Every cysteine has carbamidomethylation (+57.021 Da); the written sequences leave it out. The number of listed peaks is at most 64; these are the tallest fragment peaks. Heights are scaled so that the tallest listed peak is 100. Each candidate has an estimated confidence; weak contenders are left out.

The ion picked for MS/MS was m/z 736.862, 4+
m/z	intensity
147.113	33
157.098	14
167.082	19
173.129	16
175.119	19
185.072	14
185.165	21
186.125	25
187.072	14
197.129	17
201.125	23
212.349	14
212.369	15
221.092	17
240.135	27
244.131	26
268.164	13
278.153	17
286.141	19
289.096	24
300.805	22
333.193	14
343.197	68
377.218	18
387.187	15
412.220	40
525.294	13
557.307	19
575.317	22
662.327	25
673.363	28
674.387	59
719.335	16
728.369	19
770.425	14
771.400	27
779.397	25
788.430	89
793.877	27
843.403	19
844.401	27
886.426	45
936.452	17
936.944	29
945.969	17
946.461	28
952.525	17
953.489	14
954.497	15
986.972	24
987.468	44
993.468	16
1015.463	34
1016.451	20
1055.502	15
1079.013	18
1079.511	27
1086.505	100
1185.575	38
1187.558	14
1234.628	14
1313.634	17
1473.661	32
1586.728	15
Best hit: KTFPTVNPSTGEVICQVAEGNKEDVD[Dehydrated]K (prob. 85%) / something unlisted (prob. 15%)
Modifications: dehydration on D26
Monoisotopic mass: 2943.4284 Da
Share of listed intensity explained: 60%
Backbone bonds with an ion: 16 of 26
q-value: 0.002
Protein's organism: Rattus norvegicus
Order not shown by the fragments: K1-F3, P4-T5, P8-S9, G11-V13, G20-D24
Identified fragments: {"y10": 1086.505, "b7": 788.430, "y3": 343.197, "b6": 674.387, "y8": 886.426, "y18²⁺ M+1": 987.468, "internal PTVN": 412.220, "y11": 1185.575, "y9": 1015.463, "y1": 147.113, "y13": 1473.661, "y14²⁺": 793.877, "y20²⁺ M+1": 1079.511, "b7-NH3": 771.400, "y2": 244.131, "y18²⁺": 986.972, "internal CQ": 289.096, "internal TV": 201.125, "b5": 575.317, "internal PST": 286.141, "b5-H2O": 557.307, "y20²⁺": 1079.013, "b3": 377.218, "y12": 1313.634, "y17²⁺": 936.452, "internal TV-CO": 173.129, "internal TGEV": 387.187, "b9-H2O": 954.497, "internal GE": 187.072, "b7-H2O": 770.425}

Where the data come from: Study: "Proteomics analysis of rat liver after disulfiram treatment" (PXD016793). The sample was prepared from Rattus norvegicus. Digestion was done with trypsin. How were the spectra acquired? On Q Exactive, using HCD.